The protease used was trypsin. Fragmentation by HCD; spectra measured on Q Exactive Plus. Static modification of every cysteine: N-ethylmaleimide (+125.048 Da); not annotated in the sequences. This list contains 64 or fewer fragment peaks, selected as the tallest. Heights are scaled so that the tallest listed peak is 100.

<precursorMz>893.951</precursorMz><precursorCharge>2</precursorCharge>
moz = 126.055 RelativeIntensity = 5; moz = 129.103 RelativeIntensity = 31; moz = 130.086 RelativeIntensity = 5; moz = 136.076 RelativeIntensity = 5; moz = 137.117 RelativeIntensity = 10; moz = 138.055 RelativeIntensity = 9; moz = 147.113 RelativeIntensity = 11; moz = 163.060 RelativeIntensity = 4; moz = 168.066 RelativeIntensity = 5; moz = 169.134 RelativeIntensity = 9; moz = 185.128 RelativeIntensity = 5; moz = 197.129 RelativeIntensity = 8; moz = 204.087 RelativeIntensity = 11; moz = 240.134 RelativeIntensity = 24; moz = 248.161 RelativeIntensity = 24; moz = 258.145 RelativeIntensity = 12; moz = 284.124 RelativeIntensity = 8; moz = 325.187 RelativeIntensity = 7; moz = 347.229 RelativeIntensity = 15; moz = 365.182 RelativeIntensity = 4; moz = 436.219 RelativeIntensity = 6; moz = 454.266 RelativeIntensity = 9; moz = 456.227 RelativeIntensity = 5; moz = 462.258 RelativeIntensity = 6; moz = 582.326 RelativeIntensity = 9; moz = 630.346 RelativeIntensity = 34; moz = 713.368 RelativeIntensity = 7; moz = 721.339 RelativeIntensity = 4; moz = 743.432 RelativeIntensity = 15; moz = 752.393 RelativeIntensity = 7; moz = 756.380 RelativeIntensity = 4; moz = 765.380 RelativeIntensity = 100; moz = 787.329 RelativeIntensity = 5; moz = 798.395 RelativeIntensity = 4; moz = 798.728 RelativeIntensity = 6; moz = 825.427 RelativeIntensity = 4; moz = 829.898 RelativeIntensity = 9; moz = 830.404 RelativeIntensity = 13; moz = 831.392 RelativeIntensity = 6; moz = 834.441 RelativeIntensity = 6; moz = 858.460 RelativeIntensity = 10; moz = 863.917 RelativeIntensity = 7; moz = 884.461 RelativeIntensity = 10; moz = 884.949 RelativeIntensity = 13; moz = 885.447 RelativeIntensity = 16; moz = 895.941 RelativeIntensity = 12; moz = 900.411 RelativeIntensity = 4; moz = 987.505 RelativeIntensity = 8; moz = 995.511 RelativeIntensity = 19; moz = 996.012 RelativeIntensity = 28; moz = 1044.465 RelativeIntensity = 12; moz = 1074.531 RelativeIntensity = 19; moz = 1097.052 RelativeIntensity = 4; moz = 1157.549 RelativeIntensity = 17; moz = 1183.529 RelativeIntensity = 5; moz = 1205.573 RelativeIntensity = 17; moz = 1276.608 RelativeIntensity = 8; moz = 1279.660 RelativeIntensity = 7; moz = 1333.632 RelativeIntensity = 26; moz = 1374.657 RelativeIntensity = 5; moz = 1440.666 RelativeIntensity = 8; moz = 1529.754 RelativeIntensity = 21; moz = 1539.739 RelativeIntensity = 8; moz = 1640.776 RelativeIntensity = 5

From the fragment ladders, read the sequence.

The uncharged mass of the precursor at m/z 893.951 (2+) is 1785.887 Da.

y ions read from the C-terminal end; the starting point is water plus a proton (19.018):
y1 147.113: +128.095 = K
y2 248.161: +101.048 = T
y3 347.229: +99.068 = V
y4 462.258: +115.029 = D
y6 630.346: +168.088 = a gap that fits A + P (order open)
y7 743.432: +113.086 = L/I
y8 858.460: +115.028 = D
y9 987.505: +129.045 = E
y10 1074.531: +87.026 = S
y11 1205.573: +131.042 = M
y12 1276.608: +71.035 = A
y13 1333.632: +57.024 = G
y15 1529.754: +196.122 = a gap that fits P + V (order open)
Remainder from the last y ion to MH+: 257.14 = a gap that fits E + K, or R + T (order open)

b series from the N-terminal end, starting value H+ (1.007):
b2 258.145: +257.138 = a gap that fits E + K, or R + T (order open)
b4 454.266: +196.121 = a gap that fits P + V (order open)
b(n) 582.326: +128.060 = a gap that fits Q, or A + G (order open)
b(n) 713.368: +131.042 = M
b(n) 1044.465: +331.097 = residues not identified by this step
b(n) 1157.549: +113.084 = L/I
b(n) 1440.666: +283.117 = a gap that fits P + W (order open)
b(n) 1539.739: +99.073 = V
b(n) 1640.776: +101.037 = T
Subtract the last b ion from the whole peptide (MH+, less water): 128.11 = K

Together the steps give (257.138 Da)(196.121 Da)GAMSEDL(168.088 Da)DVTK, with each open stretch written as its mass. L = Leu or Ile.

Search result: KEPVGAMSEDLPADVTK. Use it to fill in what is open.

KE accounts for the 257.138 gap (calc. 257.138).
PV accounts for the 196.121 gap (calc. 196.121).
PA accounts for the 168.088 gap (calc. 168.090).
The whole peptide comes to 1785.882 Da, against 1785.887 measured.

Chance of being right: 99%
Explained peaks:
- y1 +K, 147.113
- y2 +T, 248.161
- y3 +V, 347.229
- y4 +D, 462.258
- y6 +PA, 630.346
- y7 +L, 743.432
- y8 +D, 858.460
- y9 +E, 987.505
- y10 +S, 1074.531
- y11 +M, 1205.573
- y12 +A, 1276.608
- y13 +G, 1333.632
- y15 +PV, 1529.754
- y15++, 765.380
- y16++ +E, 829.898
- b2 +KE, 258.145
- b4 +PV, 454.266
- b6 +GA, 582.326
- b7 +M, 713.368
- b10 +SED, 1044.465
- b11 +L, 1157.549
- b14 +PAD, 1440.666
- b15 +V, 1539.739
- b16 +T, 1640.776
- y1-H2O, 129.103
- y1-NH3, 130.086
- y15-H2O++, 756.380
- b2-H2O, 240.134
- precursor-H2O++, 884.949
- internal PV-CO, 169.134
- internal PV, 197.129
- internal PAD, 284.124
- internal PVGA, 325.187
- internal PVGAM, 456.227
- y16++ iso1, 830.404
- precursor-H2O++ iso1, 885.447